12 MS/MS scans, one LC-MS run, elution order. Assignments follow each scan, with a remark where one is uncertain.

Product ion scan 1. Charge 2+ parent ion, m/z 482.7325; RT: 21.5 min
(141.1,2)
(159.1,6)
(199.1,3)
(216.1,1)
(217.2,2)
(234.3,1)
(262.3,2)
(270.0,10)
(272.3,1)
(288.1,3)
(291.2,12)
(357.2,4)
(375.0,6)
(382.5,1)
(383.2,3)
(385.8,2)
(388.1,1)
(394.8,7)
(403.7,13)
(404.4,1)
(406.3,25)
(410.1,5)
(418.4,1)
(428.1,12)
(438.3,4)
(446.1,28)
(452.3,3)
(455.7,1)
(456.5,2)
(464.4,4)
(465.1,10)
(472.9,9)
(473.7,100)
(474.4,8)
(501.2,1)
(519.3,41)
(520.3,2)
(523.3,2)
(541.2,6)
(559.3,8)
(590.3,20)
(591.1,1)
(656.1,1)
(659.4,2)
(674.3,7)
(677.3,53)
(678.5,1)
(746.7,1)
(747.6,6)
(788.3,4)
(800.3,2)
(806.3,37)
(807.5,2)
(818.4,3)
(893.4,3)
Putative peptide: ASESAIDGSK
Reliability: secure
Also possible: none in contention
Formula: C38H65N11O18
Calculated mass: 963.4509 Da
Source protein: Uncharacterized protein (NPIL_72651, A0A8X6IZR8)
Protein positions: 687-696
Organism: Nephila pilipes
Order not fixed by the main ion series: G8-S9
Fragment ions:
(141.1,2) <?>
(159.1,6) <b2>
(199.1,3) <?>
(216.1,1) <?>
(217.2,2) <y2-NH3>
(234.3,1) <?>
(262.3,2) <?>
(270.0,10) <b3-H2O>
(272.3,1) <?>
(288.1,3) <b3>
(291.2,12) <y3>
(357.2,4) <b4-H2O>
(375.0,6) <b4>
(382.5,1) <?>
(383.2,3) <?>
(385.8,2) <?>
(388.1,1) <?>
(394.8,7) <?>
(403.7,13) <y8^2>
(404.4,1) <?>
(406.3,25) <y4>
(410.1,5) <?>
(418.4,1) <?>
(428.1,12) <b5-H2O>
(438.3,4) <?>
(446.1,28) <b5>
(452.3,3) <?>
(455.7,1) <?>
(456.5,2) <?>
(464.4,4) <?>
(465.1,10) <?>
(472.9,9) <?>
(473.7,100) <parent-H2O^2>
(474.4,8) <?>
(501.2,1) <?>
(519.3,41) <y5>
(520.3,2) <y5 iso1>
(523.3,2) <?>
(541.2,6) <b6-H2O>
(559.3,8) <b6>
(590.3,20) <y6>
(591.1,1) <y6 iso1>
(656.1,1) <?>
(659.4,2) <?>
(674.3,7) <b7>
(677.3,53) <y7>
(678.5,1) <?>
(746.7,1) <?>
(747.6,6) <?>
(788.3,4) <y8-H2O>
(800.3,2) <?>
(806.3,37) <y8>
(807.5,2) <y8 iso1>
(818.4,3) <b9>
(893.4,3) <y9>

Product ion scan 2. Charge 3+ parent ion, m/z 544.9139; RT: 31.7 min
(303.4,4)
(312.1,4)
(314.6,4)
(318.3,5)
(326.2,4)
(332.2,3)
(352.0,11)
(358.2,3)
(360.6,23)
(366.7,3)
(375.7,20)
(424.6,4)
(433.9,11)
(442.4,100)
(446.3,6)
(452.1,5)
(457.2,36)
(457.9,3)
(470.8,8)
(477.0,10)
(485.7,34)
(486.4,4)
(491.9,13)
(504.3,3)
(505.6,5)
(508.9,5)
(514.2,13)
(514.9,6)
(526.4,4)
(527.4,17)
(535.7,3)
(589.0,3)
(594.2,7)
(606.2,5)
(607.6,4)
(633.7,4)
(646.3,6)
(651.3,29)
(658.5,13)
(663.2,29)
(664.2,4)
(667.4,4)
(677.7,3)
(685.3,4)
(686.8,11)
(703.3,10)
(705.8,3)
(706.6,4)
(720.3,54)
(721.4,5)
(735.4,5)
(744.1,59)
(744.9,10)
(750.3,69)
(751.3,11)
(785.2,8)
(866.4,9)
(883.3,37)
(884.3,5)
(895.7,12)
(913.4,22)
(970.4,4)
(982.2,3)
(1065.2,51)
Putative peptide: KC[Carbamidomethyl]QSFVYGGC[Carbamidomethyl]QGNK
Reliability: secure
Also possible: none in contention
Formula: C68H105N21O22S2
Calculated mass: 1631.7184 Da
Order not fixed by the main ion series: K1-S4
Fragment ions:
(303.4,4) <?>
(312.1,4) <?>
(314.6,4) <?>
(318.3,5) <y3>
(326.2,4) <b5^2>
(332.2,3) <?>
(352.0,11) <?>
(358.2,3) <?>
(360.6,23) <y7^2>
(366.7,3) <?>
(375.7,20) <b6^2>
(424.6,4) <?>
(433.9,11) <?>
(442.4,100) <y8^2>
(446.3,6) <y4>
(452.1,5) <?>
(457.2,36) <b7^2>
(457.9,3) <?>
(470.8,8) <?>
(477.0,10) <?>
(485.7,34) <b8^2>
(486.4,4) <?>
(491.9,13) <y9^2>
(504.3,3) <b4>
(505.6,5) <?>
(508.9,5) <?>
(514.2,13) <b9^2>
(514.9,6) <?>
(526.4,4) <?>
(527.4,17) <?>
(535.7,3) <?>
(589.0,3) <?>
(594.2,7) <b10^2>
(606.2,5) <y5>
(607.6,4) <?>
(633.7,4) <?>
(646.3,6) <?>
(651.3,29) <b5>
(658.5,13) <b11^2>
(663.2,29) <y6>
(664.2,4) <y6 iso1>
(667.4,4) <?>
(677.7,3) <?>
(685.3,4) <?>
(686.8,11) <b12^2>
(703.3,10) <?>
(705.8,3) <?>
(706.6,4) <?>
(720.3,54) <y7>
(721.4,5) <y7 iso1>
(735.4,5) <?>
(744.1,59) <b13^2>
(744.9,10) <?>
(750.3,69) <b6>
(751.3,11) <b6 iso1>
(785.2,8) <?>
(866.4,9) <?>
(883.3,37) <y8>
(884.3,5) <y8 iso1>
(895.7,12) <?>
(913.4,22) <b7>
(970.4,4) <b8>
(982.2,3) <?>
(1065.2,51) <?>

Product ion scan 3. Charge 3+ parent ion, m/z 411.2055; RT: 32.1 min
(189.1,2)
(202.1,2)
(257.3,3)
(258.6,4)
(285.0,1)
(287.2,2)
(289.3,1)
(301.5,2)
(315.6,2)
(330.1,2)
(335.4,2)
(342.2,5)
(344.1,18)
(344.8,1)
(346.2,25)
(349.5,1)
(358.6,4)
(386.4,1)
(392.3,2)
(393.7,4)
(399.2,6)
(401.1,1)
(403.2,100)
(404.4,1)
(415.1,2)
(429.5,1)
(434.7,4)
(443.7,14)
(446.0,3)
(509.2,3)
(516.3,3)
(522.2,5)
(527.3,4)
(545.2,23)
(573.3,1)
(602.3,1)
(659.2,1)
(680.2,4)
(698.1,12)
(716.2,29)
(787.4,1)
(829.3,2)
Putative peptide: STADAVGGGLGGNR
Reliability: secure
Also possible: none in contention
Formula: C48H82N18O20
Calculated mass: 1230.5953 Da
Source protein: Uncharacterized protein (NPIL_72661, A0A8X6MMH5)
Protein positions: 726-739
Organism: Nephila pilipes
Order not fixed by the main ion series: S1-T2, A3-A5, G12-R14
Fragment ions:
(189.1,2) <b2>
(202.1,2) <?>
(257.3,3) <?>
(258.6,4) <y5^2>
(285.0,1) <?>
(287.2,2) <?>
(289.3,1) <?>
(301.5,2) <?>
(315.6,2) <y7^2>
(330.1,2) <b8^2>
(335.4,2) <?>
(342.2,5) <?>
(344.1,18) <y8^2>
(344.8,1) <?>
(346.2,25) <y3>
(349.5,1) <?>
(358.6,4) <b9^2>
(386.4,1) <?>
(392.3,2) <?>
(393.7,4) <y9^2>
(399.2,6) <?>
(401.1,1) <?>
(403.2,100) <y4>
(404.4,1) <y4 iso1>
(415.1,2) <?>
(429.5,1) <?>
(434.7,4) <b11-H2O^2>
(443.7,14) <b11^2>
(446.0,3) <b5>
(509.2,3) <?>
(516.3,3) <y5>
(522.2,5) <y12^2>
(527.3,4) <b6-H2O>
(545.2,23) <b6>
(573.3,1) <?>
(602.3,1) <?>
(659.2,1) <?>
(680.2,4) <?>
(698.1,12) <b9-H2O>
(716.2,29) <b9>
(787.4,1) <?>
(829.3,2) <?>

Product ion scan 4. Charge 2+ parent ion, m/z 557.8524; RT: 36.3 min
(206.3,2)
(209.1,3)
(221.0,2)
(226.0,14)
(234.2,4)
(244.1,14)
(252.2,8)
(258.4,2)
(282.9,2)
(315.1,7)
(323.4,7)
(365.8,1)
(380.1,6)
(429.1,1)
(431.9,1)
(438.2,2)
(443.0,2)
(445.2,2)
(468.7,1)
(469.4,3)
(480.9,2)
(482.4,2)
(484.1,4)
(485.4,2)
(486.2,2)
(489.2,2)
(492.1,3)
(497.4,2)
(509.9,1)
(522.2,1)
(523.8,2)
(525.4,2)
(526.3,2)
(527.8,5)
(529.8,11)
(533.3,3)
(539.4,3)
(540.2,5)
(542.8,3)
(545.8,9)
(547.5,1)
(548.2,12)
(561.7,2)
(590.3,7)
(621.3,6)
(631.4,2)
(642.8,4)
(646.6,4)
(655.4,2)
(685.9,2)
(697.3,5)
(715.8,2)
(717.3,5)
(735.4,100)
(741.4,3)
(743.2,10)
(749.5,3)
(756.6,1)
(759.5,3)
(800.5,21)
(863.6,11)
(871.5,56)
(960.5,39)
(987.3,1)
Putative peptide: GPPKPLPIAPK
Reliability: secure
Also possible: none in contention
Formula: C54H91N13O12
Calculated mass: 1113.6910 Da
Source protein: Uncharacterized protein (NPIL_72651, A0A8X6IZR8)
Protein positions: 739-749
Organism: Nephila pilipes
Order not fixed by the main ion series: G1-P2, P5-L6, P7-I8, P10-K11
Fragment ions:
(206.3,2) <?>
(209.1,3) <?>
(221.0,2) <?>
(226.0,14) <y2-H2O>
(234.2,4) <b3-H2O>
(244.1,14) <y2>
(252.2,8) <b3>
(258.4,2) <?>
(282.9,2) <?>
(315.1,7) <y3>
(323.4,7) <?>
(365.8,1) <?>
(380.1,6) <b4>
(429.1,1) <?>
(431.9,1) <?>
(438.2,2) <?>
(443.0,2) <?>
(445.2,2) <?>
(468.7,1) <?>
(469.4,3) <?>
(480.9,2) <y9^2>
(482.4,2) <?>
(484.1,4) <?>
(485.4,2) <?>
(486.2,2) <?>
(489.2,2) <?>
(492.1,3) <?>
(497.4,2) <?>
(509.9,1) <?>
(522.2,1) <?>
(523.8,2) <?>
(525.4,2) <y5>
(526.3,2) <?>
(527.8,5) <?>
(529.8,11) <?>
(533.3,3) <?>
(539.4,3) <?>
(540.2,5) <?>
(542.8,3) <?>
(545.8,9) <?>
(547.5,1) <?>
(548.2,12) <?>
(561.7,2) <?>
(590.3,7) <b6>
(621.3,6) <y6-NH3>
(631.4,2) <?>
(642.8,4) <?>
(646.6,4) <?>
(655.4,2) <?>
(685.9,2) <?>
(697.3,5) <?>
(715.8,2) <?>
(717.3,5) <?>
(735.4,100) <y7>
(741.4,3) <?>
(743.2,10) <?>
(749.5,3) <?>
(756.6,1) <?>
(759.5,3) <?>
(800.5,21) <b8>
(863.6,11) <y8>
(871.5,56) <b9>
(960.5,39) <y9>
(987.3,1) <?>

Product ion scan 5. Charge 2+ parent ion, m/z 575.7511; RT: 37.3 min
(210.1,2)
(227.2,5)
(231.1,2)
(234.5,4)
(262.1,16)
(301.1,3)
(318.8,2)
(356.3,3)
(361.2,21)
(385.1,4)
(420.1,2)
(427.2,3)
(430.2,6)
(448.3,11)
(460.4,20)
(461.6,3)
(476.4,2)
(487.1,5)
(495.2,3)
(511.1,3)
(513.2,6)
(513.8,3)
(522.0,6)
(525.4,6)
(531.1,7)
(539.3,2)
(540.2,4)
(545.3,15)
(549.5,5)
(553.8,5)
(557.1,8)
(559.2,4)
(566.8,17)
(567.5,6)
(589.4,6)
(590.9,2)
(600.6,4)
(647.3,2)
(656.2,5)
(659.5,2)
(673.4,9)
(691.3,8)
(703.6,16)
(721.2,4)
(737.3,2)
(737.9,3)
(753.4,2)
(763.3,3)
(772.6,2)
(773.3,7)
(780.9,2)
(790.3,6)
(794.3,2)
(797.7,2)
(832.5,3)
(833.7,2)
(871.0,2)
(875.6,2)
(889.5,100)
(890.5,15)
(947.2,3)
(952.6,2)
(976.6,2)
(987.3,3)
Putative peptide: TC[Carbamidomethyl]GENEVWR
Reliability: secure
Also possible: none in contention
Formula: C47H71N15O17S
Calculated mass: 1149.4873 Da
Source protein: TIL domain-containing protein (NPIL_282441, A0A8X6N0H9)
Protein positions: 104-112
Organism: Nephila pilipes
Order not fixed by the main ion series: T1-C2
Fragment ions:
(210.1,2) <?>
(227.2,5) <?>
(231.1,2) <?>
(234.5,4) <?>
(262.1,16) <b2>
(301.1,3) <?>
(318.8,2) <?>
(356.3,3) <?>
(361.2,21) <y2>
(385.1,4) <?>
(420.1,2) <?>
(427.2,3) <?>
(430.2,6) <b4-H2O>
(448.3,11) <b4>
(460.4,20) <y3>
(461.6,3) <?>
(476.4,2) <?>
(487.1,5) <?>
(495.2,3) <?>
(511.1,3) <?>
(513.2,6) <?>
(513.8,3) <?>
(522.0,6) <?>
(525.4,6) <?>
(531.1,7) <?>
(539.3,2) <?>
(540.2,4) <?>
(545.3,15) <b5-NH3>
(549.5,5) <?>
(553.8,5) <?>
(557.1,8) <?>
(559.2,4) <?>
(566.8,17) <parent-H2O^2>
(567.5,6) <?>
(589.4,6) <y4>
(590.9,2) <?>
(600.6,4) <?>
(647.3,2) <?>
(656.2,5) <?>
(659.5,2) <?>
(673.4,9) <b6-H2O>
(691.3,8) <b6>
(703.6,16) <y5>
(721.2,4) <?>
(737.3,2) <?>
(737.9,3) <?>
(753.4,2) <?>
(763.3,3) <?>
(772.6,2) <?>
(773.3,7) <b7-NH3>
(780.9,2) <?>
(790.3,6) <b7>
(794.3,2) <?>
(797.7,2) <?>
(832.5,3) <y6>
(833.7,2) <y6 iso1>
(871.0,2) <?>
(875.6,2) <?>
(889.5,100) <y7>
(890.5,15) <y7 iso1>
(947.2,3) <?>
(952.6,2) <?>
(976.6,2) <b8>
(987.3,3) <?>

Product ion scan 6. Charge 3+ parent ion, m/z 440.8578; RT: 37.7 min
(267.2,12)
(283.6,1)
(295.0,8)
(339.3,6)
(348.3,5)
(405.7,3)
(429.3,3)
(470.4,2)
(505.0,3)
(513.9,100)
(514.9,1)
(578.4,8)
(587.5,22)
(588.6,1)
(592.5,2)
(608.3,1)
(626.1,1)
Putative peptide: FFSEDEC[Carbamidomethyl]MKK
Reliability: secure
Also possible: none in contention
Formula: C57H85N13O19S2
Calculated mass: 1319.5526 Da
Order not fixed by the main ion series: E6-K10
Fragment ions:
(267.2,12) <a2>
(283.6,1) <?>
(295.0,8) <b2>
(339.3,6) <y5-H2O^2>
(348.3,5) <y5^2>
(405.7,3) <y6^2>
(429.3,3) <?>
(470.4,2) <y7^2>
(505.0,3) <?>
(513.9,100) <y8^2>
(514.9,1) <?>
(578.4,8) <?>
(587.5,22) <y9^2>
(588.6,1) <?>
(592.5,2) <?>
(608.3,1) <?>
(626.1,1) <?>

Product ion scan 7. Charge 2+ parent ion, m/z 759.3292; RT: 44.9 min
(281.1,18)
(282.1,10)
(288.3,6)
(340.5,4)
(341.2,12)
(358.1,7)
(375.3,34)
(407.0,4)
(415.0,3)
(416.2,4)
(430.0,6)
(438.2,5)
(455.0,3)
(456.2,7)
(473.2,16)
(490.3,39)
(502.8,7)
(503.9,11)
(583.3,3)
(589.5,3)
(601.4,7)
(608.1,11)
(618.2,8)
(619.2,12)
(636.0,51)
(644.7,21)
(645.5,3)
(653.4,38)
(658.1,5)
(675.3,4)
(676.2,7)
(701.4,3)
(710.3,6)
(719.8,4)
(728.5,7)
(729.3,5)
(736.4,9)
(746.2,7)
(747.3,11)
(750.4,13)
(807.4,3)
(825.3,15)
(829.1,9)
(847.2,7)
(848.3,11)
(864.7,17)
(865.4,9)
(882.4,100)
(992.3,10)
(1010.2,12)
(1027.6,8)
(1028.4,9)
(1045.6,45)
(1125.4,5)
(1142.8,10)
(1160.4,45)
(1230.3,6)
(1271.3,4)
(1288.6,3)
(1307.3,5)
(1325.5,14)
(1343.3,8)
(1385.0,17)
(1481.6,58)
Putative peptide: DNQDYGATYDSIR
Reliability: secure
Also possible: none in contention
Formula: C63H92N18O26
Calculated mass: 1516.6430 Da
Source protein: Uncharacterized protein (AVEN_51538_1, A0A8X6TCS2)
Protein positions: 758-770
Organism: Nephila pilipes
Order not fixed by the main ion series: D1-N2, A7-T8, I12-R13
Fragment ions:
(281.1,18) <?>
(282.1,10) <?>
(288.3,6) <y2>
(340.5,4) <?>
(341.2,12) <b3-NH3>
(358.1,7) <b3>
(375.3,34) <y3>
(407.0,4) <?>
(415.0,3) <?>
(416.2,4) <?>
(430.0,6) <?>
(438.2,5) <?>
(455.0,3) <b4-H2O>
(456.2,7) <b4-NH3>
(473.2,16) <b4>
(490.3,39) <y4>
(502.8,7) <?>
(503.9,11) <?>
(583.3,3) <?>
(589.5,3) <?>
(601.4,7) <?>
(608.1,11) <a5>
(618.2,8) <b5-H2O>
(619.2,12) <b5-NH3>
(636.0,51) <b5>
(644.7,21) <y11^2>
(645.5,3) <?>
(653.4,38) <y5>
(658.1,5) <?>
(675.3,4) <b6-H2O>
(676.2,7) <b6-NH3>
(701.4,3) <?>
(710.3,6) <?>
(719.8,4) <?>
(728.5,7) <?>
(729.3,5) <?>
(736.4,9) <y6-H2O or a7>
(746.2,7) <b7-H2O>
(747.3,11) <b7-NH3>
(750.4,13) <parent-H2O^2>
(807.4,3) <y7-H2O>
(825.3,15) <y7>
(829.1,9) <?>
(847.2,7) <b8-H2O>
(848.3,11) <b8-NH3>
(864.7,17) <?>
(865.4,9) <b8>
(882.4,100) <y8>
(992.3,10) <?>
(1010.2,12) <b9-H2O>
(1027.6,8) <y9-H2O>
(1028.4,9) <b9>
(1045.6,45) <y9>
(1125.4,5) <b10-H2O>
(1142.8,10) <?>
(1160.4,45) <y10>
(1230.3,6) <b11>
(1271.3,4) <?>
(1288.6,3) <y11>
(1307.3,5) <?>
(1325.5,14) <b12-H2O>
(1343.3,8) <?>
(1385.0,17) <?>
(1481.6,58) <?>

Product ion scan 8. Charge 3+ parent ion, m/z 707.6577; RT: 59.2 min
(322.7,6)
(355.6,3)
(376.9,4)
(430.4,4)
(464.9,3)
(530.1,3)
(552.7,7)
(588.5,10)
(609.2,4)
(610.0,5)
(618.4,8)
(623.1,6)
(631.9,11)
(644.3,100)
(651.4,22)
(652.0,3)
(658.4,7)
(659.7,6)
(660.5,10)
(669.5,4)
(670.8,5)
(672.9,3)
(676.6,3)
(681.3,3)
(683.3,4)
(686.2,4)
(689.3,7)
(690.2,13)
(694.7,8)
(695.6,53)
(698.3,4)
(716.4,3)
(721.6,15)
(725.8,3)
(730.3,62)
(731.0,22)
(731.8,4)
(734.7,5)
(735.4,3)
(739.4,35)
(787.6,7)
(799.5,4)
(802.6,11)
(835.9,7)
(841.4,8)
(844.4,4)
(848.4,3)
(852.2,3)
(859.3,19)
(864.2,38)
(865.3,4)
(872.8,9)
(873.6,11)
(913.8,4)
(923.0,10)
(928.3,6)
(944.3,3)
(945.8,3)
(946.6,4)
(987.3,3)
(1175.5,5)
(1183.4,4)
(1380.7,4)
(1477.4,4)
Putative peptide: GGYVGNSAAANAAASGSAPEADGR
Reliability: probable
Also possible: none in contention
Formula: C85H133N29O35
Calculated mass: 2119.9519 Da
Source protein: Major ampullate spidroin 1D variant 1 (MaSp1D1, A0A8X6QZ34)
Protein positions: 1136-1159
Organism: Nephila pilipes
Order not fixed by the main ion series: G1-V4, S7-A9, N11-A14, S17-A18, P19-R24
Fragment ions:
(322.7,6) <y6^2>
(355.6,3) <?>
(376.9,4) <?>
(430.4,4) <y9^2>
(464.9,3) <?>
(530.1,3) <?>
(552.7,7) <?>
(588.5,10) <b14^2>
(609.2,4) <?>
(610.0,5) <?>
(618.4,8) <?>
(623.1,6) <?>
(631.9,11) <b15^2>
(644.3,100) <y6>
(651.4,22) <b16-H2O^2>
(652.0,3) <?>
(658.4,7) <?>
(659.7,6) <?>
(660.5,10) <b16^2>
(669.5,4) <?>
(670.8,5) <?>
(672.9,3) <y15^2>
(676.6,3) <?>
(681.3,3) <?>
(683.3,4) <?>
(686.2,4) <?>
(689.3,7) <b8-NH3>
(690.2,13) <?>
(694.7,8) <b17-H2O^2>
(695.6,53) <?>
(698.3,4) <y7-NH3>
(716.4,3) <?>
(721.6,15) <?>
(725.8,3) <?>
(730.3,62) <b18-H2O^2>
(731.0,22) <?>
(731.8,4) <?>
(734.7,5) <?>
(735.4,3) <?>
(739.4,35) <b18^2>
(787.6,7) <y18^2>
(799.5,4) <?>
(802.6,11) <y8>
(835.9,7) <?>
(841.4,8) <y9-H2O>
(844.4,4) <y19^2>
(848.4,3) <b10>
(852.2,3) <?>
(859.3,19) <y9>
(864.2,38) <y20-H2O^2>
(865.3,4) <?>
(872.8,9) <y20^2>
(873.6,11) <?>
(913.8,4) <?>
(923.0,10) <?>
(928.3,6) <?>
(944.3,3) <?>
(945.8,3) <?>
(946.6,4) <y10>
(987.3,3) <?>
(1175.5,5) <b14>
(1183.4,4) <?>
(1380.7,4) <?>
(1477.4,4) <?>

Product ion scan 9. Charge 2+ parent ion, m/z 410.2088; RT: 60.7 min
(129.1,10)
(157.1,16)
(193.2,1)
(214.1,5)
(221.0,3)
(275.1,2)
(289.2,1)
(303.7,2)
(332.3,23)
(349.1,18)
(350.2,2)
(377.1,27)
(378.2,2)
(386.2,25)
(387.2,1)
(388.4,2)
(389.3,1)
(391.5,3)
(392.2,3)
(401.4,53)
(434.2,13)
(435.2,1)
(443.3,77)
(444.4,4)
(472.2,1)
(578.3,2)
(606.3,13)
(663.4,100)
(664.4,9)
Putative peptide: GVGYGPGGR
Reliability: secure
Also possible: none in contention
Formula: C35H54N12O11
Calculated mass: 818.4035 Da
Source protein: Major ampullate spidroin 3B variant 1 (MaSp3B1, A0A8X6QY90)
Protein positions: 490-498
Organism: Nephila pilipes
Order not fixed by the main ion series: G1-V2, G7-R9
Fragment ions:
(129.1,10) <a2>
(157.1,16) <b2>
(193.2,1) <?>
(214.1,5) <?>
(221.0,3) <?>
(275.1,2) <?>
(289.2,1) <y3>
(303.7,2) <?>
(332.3,23) <y7^2>
(349.1,18) <?>
(350.2,2) <?>
(377.1,27) <b4>
(378.2,2) <b4 iso1>
(386.2,25) <y4>
(387.2,1) <y4 iso1>
(388.4,2) <?>
(389.3,1) <?>
(391.5,3) <?>
(392.2,3) <?>
(401.4,53) <parent-H2O^2>
(434.2,13) <b5>
(435.2,1) <b5 iso1>
(443.3,77) <y5>
(444.4,4) <y5 iso1>
(472.2,1) <?>
(578.3,2) <?>
(606.3,13) <y6>
(663.4,100) <y7>
(664.4,9) <y7 iso1>

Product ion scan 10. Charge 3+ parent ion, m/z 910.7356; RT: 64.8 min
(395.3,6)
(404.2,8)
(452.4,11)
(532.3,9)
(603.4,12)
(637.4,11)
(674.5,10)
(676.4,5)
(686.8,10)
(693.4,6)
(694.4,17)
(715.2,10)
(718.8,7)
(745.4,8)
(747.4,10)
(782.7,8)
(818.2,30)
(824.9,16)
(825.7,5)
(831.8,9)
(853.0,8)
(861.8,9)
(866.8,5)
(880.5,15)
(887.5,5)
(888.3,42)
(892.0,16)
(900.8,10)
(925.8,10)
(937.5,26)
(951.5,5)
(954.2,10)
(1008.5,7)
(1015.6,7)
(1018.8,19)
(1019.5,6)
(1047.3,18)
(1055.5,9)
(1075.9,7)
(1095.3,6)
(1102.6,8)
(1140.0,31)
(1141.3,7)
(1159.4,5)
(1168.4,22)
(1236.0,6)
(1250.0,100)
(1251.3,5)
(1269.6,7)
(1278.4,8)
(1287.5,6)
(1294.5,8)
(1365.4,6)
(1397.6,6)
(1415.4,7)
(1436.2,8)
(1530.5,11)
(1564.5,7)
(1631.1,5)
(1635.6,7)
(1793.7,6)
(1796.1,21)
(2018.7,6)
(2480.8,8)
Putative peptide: no peptide assigned

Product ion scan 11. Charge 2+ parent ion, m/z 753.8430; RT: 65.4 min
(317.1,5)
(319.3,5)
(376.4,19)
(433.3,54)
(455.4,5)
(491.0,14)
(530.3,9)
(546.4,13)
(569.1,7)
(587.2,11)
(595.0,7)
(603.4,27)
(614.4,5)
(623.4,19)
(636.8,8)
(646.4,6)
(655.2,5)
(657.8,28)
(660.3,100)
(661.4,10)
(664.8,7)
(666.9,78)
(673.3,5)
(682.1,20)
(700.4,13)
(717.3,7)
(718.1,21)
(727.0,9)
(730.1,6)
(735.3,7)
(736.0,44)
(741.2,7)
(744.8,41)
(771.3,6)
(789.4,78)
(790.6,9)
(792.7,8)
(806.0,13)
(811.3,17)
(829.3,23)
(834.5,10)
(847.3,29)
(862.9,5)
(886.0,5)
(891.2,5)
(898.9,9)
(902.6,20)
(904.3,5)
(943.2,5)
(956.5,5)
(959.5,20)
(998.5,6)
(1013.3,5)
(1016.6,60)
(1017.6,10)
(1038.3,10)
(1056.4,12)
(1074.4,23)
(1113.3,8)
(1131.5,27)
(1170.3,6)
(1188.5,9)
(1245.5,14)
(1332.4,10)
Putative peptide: unassigned

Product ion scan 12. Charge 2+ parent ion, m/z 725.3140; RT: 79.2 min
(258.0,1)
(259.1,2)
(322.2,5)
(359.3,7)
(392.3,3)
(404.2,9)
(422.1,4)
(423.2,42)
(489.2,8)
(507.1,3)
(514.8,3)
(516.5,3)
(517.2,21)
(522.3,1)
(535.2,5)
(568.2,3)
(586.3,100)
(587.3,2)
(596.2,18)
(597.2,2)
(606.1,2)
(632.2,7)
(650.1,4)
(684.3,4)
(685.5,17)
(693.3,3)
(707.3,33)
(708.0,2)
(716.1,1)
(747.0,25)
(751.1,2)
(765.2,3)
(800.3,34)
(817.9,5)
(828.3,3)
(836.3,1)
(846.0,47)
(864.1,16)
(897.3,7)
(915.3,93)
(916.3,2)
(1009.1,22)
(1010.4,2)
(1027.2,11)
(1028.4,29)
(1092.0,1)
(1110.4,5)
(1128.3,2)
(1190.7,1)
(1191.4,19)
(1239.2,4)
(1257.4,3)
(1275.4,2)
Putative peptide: EEYIDDVYTM[Oxidation]R
Reliability: secure
Also possible: none in contention
Formula: C62H92N14O24S
Calculated mass: 1448.6130 Da
Source protein: Major ampullate spidroin 3B variant 1 (MaSp3B1, A0A8X6QY90)
Protein positions: 54-64
Organism: Nephila pilipes
Order not fixed by the main ion series: none
Fragment ions:
(258.0,1) <?>
(259.1,2) <b2>
(322.2,5) <y2>
(359.3,7) <?>
(392.3,3) <?>
(404.2,9) <b3-H2O>
(422.1,4) <b3>
(423.2,42) <y3>
(489.2,8) <?>
(507.1,3) <a4>
(514.8,3) <y8^2>
(516.5,3) <?>
(517.2,21) <b4-H2O>
(522.3,1) <?>
(535.2,5) <b4>
(568.2,3) <y4-H2O>
(586.3,100) <y4>
(587.3,2) <y4 iso1>
(596.2,18) <y9^2>
(597.2,2) <?>
(606.1,2) <?>
(632.2,7) <b5-H2O>
(650.1,4) <b5>
(684.3,4) <?>
(685.5,17) <y5>
(693.3,3) <?>
(707.3,33) <?>
(708.0,2) <?>
(716.1,1) <?>
(747.0,25) <?>
(751.1,2) <?>
(765.2,3) <b6>
(800.3,34) <y6>
(817.9,5) <?>
(828.3,3) <?>
(836.3,1) <?>
(846.0,47) <?>
(864.1,16) <b7>
(897.3,7) <y7-H2O>
(915.3,93) <y7>
(916.3,2) <y7 iso1>
(1009.1,22) <?>
(1010.4,2) <y8-H2O>
(1027.2,11) <b8>
(1028.4,29) <y8>
(1092.0,1) <?>
(1110.4,5) <b9-H2O>
(1128.3,2) <b9>
(1190.7,1) <?>
(1191.4,19) <y9>
(1239.2,4) <?>
(1257.4,3) <b10-H2O>
(1275.4,2) <b10>

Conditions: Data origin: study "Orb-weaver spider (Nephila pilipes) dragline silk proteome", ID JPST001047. The specimen is from Nephila pilipes. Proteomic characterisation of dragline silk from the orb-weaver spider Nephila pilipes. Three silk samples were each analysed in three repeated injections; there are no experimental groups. Sample details: material: dragline silk. The protease used was trypsin. Analysis was carried out on LTQ Orbitrap. Fragment m/z values are accurate only to about 0.5.